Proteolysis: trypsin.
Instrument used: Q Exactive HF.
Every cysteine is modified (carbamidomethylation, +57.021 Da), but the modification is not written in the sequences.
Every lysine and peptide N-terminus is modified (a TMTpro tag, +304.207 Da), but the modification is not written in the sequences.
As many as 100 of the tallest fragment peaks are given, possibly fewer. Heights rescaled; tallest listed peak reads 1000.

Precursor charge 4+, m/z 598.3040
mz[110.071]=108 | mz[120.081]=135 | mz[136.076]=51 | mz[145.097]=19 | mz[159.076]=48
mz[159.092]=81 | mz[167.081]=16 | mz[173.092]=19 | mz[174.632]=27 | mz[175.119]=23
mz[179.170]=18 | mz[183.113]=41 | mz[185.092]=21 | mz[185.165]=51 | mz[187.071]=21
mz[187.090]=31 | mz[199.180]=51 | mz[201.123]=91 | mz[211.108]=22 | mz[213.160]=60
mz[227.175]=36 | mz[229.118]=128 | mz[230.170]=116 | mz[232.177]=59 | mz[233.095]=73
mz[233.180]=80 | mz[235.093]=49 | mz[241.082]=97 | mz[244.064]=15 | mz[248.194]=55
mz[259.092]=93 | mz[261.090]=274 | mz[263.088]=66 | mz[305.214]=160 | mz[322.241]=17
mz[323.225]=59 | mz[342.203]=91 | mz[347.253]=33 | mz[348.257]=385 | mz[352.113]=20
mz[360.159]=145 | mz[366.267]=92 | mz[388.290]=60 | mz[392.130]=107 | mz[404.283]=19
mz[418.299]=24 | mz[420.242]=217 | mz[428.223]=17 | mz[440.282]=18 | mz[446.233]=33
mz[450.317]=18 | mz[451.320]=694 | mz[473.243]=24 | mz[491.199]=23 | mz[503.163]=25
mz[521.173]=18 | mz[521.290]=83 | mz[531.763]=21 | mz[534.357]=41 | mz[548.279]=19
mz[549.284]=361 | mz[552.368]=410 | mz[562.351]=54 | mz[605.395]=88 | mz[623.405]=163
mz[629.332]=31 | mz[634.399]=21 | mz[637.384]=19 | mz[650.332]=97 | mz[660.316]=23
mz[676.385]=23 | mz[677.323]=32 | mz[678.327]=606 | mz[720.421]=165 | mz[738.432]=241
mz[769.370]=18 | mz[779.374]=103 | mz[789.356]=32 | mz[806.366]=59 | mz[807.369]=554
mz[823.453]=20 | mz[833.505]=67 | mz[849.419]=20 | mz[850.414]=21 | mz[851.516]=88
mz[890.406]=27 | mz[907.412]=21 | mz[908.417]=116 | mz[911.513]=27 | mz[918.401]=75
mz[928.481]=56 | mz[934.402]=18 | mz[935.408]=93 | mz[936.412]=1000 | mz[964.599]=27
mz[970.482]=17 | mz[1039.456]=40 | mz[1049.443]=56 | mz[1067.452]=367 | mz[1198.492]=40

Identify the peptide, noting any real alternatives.
DEEEEMMEVLLDATK
Reliability: 99%

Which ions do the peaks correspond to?
int. AT-CO: 145.10
int. DA-CO: 159.08
int. AT: 173.09
int. VL-CO: 185.17
int. DA: 187.07
int. LL-CO: 199.18
int. EV-CO: 201.12
int. EV-H2O: 211.11
int. VL: 213.16
int. LL: 227.18
int. EV: 229.12
int. EM-CO: 233.10
int. MM-CO: 235.09
int. EE-H2O: 241.08
int. EE: 259.09
int. EM: 261.09
int. MM: 263.09
intact tag: 305.21
int. EVL: 342.20
int. MEV: 360.16
int. EMM: 392.13
b1: 420.24
y1: 451.32
int. MEVL: 473.24
int. MMEV: 491.20
int. EEMM: 521.17
a2: 521.29
y2-H2O: 534.36
b2: 549.28
y2: 552.37
y3-H2O: 605.40
y3: 623.41
a3: 650.33
b3-H2O: 660.32
b3: 678.33
y4-H2O: 720.42
y4: 738.43
a4: 779.37
b4-H2O: 789.36
b4: 807.37
y5-H2O: 833.51
y5: 851.52
a5: 908.42
b5-H2O: 918.40
b5: 936.41
y6: 964.60
a6: 1039.46
b6-H2O: 1049.44
b6: 1067.45
b7: 1198.49